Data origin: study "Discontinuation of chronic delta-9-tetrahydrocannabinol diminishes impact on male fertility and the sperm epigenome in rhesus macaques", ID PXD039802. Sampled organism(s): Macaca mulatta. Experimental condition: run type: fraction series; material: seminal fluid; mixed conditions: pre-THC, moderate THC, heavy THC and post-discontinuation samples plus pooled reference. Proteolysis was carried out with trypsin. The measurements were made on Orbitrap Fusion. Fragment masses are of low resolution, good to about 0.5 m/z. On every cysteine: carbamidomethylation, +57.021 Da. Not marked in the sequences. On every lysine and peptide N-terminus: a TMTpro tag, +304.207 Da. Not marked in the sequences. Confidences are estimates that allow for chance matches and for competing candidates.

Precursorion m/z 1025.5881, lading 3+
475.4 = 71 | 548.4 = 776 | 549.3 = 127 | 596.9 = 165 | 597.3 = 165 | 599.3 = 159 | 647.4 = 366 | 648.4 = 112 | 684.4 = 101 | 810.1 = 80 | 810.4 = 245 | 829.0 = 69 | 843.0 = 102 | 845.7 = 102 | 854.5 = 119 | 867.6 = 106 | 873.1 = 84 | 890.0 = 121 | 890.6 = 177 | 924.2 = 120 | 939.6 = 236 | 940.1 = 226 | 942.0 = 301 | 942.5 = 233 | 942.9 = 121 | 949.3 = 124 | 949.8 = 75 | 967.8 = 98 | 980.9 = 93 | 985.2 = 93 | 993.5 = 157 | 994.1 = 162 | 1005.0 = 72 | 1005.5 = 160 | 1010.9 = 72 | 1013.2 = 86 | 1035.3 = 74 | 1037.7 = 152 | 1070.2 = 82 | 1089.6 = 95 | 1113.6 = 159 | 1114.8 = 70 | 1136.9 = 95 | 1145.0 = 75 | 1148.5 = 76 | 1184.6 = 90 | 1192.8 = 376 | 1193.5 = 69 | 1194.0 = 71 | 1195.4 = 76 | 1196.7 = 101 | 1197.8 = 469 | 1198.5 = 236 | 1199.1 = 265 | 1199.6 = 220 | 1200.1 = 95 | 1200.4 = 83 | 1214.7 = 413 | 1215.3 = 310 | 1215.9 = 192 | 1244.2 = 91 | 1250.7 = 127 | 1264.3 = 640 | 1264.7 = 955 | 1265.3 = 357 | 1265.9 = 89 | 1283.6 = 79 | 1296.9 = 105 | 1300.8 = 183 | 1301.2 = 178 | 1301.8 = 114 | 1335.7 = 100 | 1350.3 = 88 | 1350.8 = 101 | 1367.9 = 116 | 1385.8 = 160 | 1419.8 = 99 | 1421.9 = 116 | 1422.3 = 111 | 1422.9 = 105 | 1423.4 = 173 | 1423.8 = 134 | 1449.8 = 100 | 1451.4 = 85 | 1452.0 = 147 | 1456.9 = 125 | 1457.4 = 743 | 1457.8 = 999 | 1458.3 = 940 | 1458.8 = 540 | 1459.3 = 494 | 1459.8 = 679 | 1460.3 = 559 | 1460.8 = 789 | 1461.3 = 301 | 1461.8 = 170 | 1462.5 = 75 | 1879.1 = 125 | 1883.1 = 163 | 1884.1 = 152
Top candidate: AVGDKLPECEAVCGKPK (high, 99%)
Elemental formula: C110[13C]28H232N26[15N]8O38S2 | Mass error: +0.5 ppm | Intensity explained: 28% | Cleavages seen: 11 of 16 | Order not shown by the fragments: G3-D4, K5-L6, P7-E8, C9-E10, P16-K17
Identified fragments:
548.4,y_2
1264.3,b_15++
1197.8,y_5
1214.7,y_13++
1192.8,b_6
647.4,b_4
942.0,y_11++
810.4,y_13+++
939.6,b_12++
1300.8,y_15++
596.9,b_6++
1883.1,y_11
1037.7,y_4
1884.1,y_11 M+1
549.3,y_2 M+1
890.0,b_11++
854.5,b_10++
1367.9,y_7
648.4,b_4 M+1
867.6,y_15+++
1296.9,y_6
845.7,b_10-H2O++
684.4,y_7++
980.9,y_3
1350.3,y_16++
475.4,b_2
829.0,y_9++